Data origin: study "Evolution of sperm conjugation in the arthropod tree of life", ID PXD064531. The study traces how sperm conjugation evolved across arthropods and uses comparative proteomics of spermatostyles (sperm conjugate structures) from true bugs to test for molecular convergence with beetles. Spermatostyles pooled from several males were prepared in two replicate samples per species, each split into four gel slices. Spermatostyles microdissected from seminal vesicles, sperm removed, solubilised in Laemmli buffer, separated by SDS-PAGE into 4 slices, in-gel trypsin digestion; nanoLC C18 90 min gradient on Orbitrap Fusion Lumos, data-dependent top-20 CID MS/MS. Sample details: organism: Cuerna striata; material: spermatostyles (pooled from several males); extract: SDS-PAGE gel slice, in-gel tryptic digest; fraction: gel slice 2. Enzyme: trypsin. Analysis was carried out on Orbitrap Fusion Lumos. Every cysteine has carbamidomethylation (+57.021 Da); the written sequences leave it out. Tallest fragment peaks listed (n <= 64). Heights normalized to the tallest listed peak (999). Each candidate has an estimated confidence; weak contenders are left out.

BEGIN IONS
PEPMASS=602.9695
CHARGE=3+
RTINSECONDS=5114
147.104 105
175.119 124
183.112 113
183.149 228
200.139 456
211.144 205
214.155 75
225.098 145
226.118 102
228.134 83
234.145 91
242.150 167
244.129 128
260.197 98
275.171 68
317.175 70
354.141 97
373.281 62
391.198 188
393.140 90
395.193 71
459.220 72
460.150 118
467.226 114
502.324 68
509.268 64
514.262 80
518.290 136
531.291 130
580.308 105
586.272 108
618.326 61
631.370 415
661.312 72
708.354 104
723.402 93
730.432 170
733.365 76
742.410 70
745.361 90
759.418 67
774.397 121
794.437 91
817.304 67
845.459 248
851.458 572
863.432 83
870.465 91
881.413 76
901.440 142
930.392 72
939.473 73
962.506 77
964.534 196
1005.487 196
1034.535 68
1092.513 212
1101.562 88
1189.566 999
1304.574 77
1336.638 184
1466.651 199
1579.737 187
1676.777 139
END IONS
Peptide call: NLDKFPSCDVEELLK - confident
Calculated mass: 1805.8870 Da
Precursor error: -0.2 ppm
Matched intensity: 41%
Bond coverage: 11 of 14
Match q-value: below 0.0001
Order taken from the database: N1-L2, D3-K4, L14-K15
Identified fragments: 200.14: a2 | 228.13: b2 | 260.20: y2 | 373.28: y3 | 391.20: int. DKF | 460.15: int. PSCD | 502.32: y4 | 618.33: b5 | 631.37: y5 | 730.43: y6 | 845.46: y7 | 1005.49: y8 | 1092.51: y9 | 1189.57: y10 | 1336.64: y11 | 1579.74: y13